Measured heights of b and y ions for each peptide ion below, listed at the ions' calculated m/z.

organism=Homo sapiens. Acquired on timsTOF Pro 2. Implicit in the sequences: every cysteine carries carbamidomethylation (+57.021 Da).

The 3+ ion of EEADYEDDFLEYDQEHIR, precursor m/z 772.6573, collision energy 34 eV
259.092: 224 (b2)
288.203: 131 (y2)
330.130: 341 (b3)
425.262: 51 (y3)
445.157: 290 (b4)
480.730: 271 (y7++)
545.252: 178 (y8++)
554.305: 122 (y4)
601.794: 351 (y9++)
608.220: 645 (b5)
675.328: 107 (y10++)
682.363: 51 (y5)
732.841: 262 (y11++)
737.262: 243 (b6)
790.355: 463 (y12++)
797.390: 285 (y6)
854.876: 1000 (y13++)
936.408: 341 (y14++)
960.453: 159 (y7)
993.921: 304 (y15++)
1029.440: 682 (y16++)
1089.496: 154 (y8)
1202.580: 47 (y9)

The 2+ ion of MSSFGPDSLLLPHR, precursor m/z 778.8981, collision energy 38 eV
409.231: 1000 (y3)
510.202: 175 (b5)
522.315: 175 (y4)
635.399: 368 (y5)
835.515: 404 (y7)
950.542: 404 (y8)
1047.595: 386 (y9)
1104.616: 404 (y10)

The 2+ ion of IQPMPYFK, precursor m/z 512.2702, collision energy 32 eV
242.150: 284 (b2)
294.181: 776 (y2)
339.203: 315 (b3)
457.245: 306 (y3)
554.297: 1000 (y4)
685.338: 194 (y5)
782.391: 414 (y6)

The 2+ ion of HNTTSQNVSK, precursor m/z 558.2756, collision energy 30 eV
234.145: 516 (y2)
252.109: 188 (b2)
353.157: 641 (b3)
447.256: 844 (y4)
454.204: 188 (b4)
541.237: 375 (b5)
662.347: 766 (y6)
669.295: 188 (b6)
763.394: 1000 (y7)
783.338: 500 (b7)
864.442: 344 (y8)
882.406: 406 (b8)
978.485: 375 (y9)

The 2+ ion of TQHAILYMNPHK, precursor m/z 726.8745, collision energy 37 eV
367.172: 320 (b3)
381.224: 987 (y3)
438.210: 1000 (b4)
495.267: 547 (y4)
551.294: 320 (b5)
626.308: 147 (y5)
664.378: 600 (b6)
789.371: 880 (y6)
827.441: 707 (b7)
902.455: 360 (y7)
1015.539: 147 (y8)
1072.524: 387 (b9)
1086.576: 573 (y9)

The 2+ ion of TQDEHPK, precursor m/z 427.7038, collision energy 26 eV
244.166: 671 (y2)
381.224: 630 (y3)
611.242: 329 (b5)
625.294: 329 (y5)
753.353: 1000 (y6)

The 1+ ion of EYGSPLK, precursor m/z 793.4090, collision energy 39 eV
260.197: 136 (y2)
293.113: 57 (b2)
350.135: 142 (b3)
357.250: 1000 (y3)
437.167: 318 (b4)
444.282: 62 (y4)
501.303: 295 (y5)
534.219: 227 (b5)
647.304: 227 (b6)

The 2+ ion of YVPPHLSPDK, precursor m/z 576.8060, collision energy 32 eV
262.140: 565 (y2)
359.193: 576 (y3)
446.225: 879 (y4)
559.309: 404 (y5)
696.367: 111 (y6)
793.420: 465 (y7)
794.420: 101 (b7)
890.473: 1000 (y8)
891.472: 384 (b8)

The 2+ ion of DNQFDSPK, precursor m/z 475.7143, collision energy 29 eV
230.077: 714 (b2)
244.166: 171 (y2)
331.198: 1000 (y3)
446.225: 500 (y4)
593.293: 643 (y5)
721.352: 143 (y6)

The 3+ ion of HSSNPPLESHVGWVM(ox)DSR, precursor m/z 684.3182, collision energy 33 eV
225.098: 224 (b2)
262.151: 500 (y2)
310.643: 112 (b6++)
367.185: 418 (b7++)
426.173: 428 (b4)
431.706: 969 (b8++)
523.226: 551 (b5)
524.213: 367 (y4)
543.752: 1000 (b10++)
551.759: 255 (y9++)
593.286: 275 (b11++)
595.275: 357 (y10++)
621.797: 439 (b12++)
623.282: 204 (y5)
714.836: 245 (b13++)
716.338: 214 (y12++)
733.363: 112 (b7)
764.371: 490 (b14++)
764.864: 449 (y13++)
809.361: 224 (y6)
813.391: 428 (y14++)
862.405: 214 (b8)
866.383: 102 (y7)
870.412: 418 (y15++)
895.402: 612 (b16++)
913.928: 714 (y16++)
949.437: 265 (b9)
957.444: 479 (y17++)
965.451: 112 (y8)
1102.510: 224 (y9)
1318.584: 102 (y11)

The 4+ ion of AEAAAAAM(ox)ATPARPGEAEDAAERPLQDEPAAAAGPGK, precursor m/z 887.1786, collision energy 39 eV
272.124: 1000 (b3)
301.187: 304 (y3)
343.161: 620 (b4)
414.198: 354 (b5)
485.235: 583 (b6)
500.283: 139 (y6)
556.273: 342 (b7)
571.320: 127 (y7)
600.296: 722 (b13++)
661.341: 468 (y14++)
677.333: 583 (b15++)
703.308: 304 (b8)
739.410: 329 (y9)
741.854: 734 (b16++)
868.452: 570 (y10)
874.950: 519 (y18++)
875.393: 127 (b10)

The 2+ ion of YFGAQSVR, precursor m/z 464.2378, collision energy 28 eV
311.139: 108 (b2)
361.219: 148 (y3)
489.278: 448 (y4)
560.315: 170 (y5)
567.256: 45 (b5)
617.337: 1000 (y6)
764.405: 516 (y7)